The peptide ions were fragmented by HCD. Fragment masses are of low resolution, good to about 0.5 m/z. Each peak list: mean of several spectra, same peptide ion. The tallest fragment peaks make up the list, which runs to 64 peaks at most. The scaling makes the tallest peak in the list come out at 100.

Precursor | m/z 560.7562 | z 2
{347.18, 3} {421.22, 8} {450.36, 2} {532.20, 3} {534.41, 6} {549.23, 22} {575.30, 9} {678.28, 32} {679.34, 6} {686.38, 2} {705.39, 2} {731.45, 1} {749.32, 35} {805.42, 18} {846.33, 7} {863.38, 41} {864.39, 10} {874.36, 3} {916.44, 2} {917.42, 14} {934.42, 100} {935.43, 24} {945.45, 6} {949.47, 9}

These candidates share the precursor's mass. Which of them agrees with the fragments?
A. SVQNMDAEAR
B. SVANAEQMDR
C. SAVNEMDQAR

Candidate B. Matching the b and y ions to the spectrum gives 1 for A, 6 for B and 2 for C.

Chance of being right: 99%
Marked peaks: 421.22 y3, 549.23 y4, 678.28 y5, 749.32 y6, 863.38 y7, 934.42 y8, 532.20 y4-NH3, 846.33 y7-NH3, 916.44 y8-H2O, 917.42 y8-NH3, 679.34 y5 isotope, 864.39 y7 isotope, 935.43 y8 isotope